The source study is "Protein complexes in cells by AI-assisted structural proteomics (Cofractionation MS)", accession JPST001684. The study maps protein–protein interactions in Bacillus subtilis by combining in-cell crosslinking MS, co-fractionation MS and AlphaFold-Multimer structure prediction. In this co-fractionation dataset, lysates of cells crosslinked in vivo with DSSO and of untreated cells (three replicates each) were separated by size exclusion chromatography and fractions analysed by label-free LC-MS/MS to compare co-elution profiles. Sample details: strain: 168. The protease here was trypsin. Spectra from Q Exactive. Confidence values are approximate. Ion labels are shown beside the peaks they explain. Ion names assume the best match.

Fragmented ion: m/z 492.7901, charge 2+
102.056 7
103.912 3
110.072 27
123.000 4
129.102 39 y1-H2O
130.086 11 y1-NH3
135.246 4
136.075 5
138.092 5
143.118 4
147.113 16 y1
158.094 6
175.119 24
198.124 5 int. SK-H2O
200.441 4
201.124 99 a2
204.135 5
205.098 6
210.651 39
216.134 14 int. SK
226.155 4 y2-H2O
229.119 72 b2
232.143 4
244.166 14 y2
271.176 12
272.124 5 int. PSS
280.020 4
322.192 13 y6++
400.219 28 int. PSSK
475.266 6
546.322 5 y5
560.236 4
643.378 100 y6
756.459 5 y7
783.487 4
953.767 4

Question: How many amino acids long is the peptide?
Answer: Residue count: 9.

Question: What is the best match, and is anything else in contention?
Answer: {"DIIPSSKPK": "99%"}

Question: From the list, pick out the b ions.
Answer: b2.

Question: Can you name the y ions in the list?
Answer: y1, y2, y5, y6 and y7.

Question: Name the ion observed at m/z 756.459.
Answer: Identity of m/z 756.459: y7 - the last 7 residues (IPSSKPK), charge 1+.

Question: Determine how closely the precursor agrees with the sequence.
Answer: The expected m/z is 492.7898, making the error +0.5 ppm.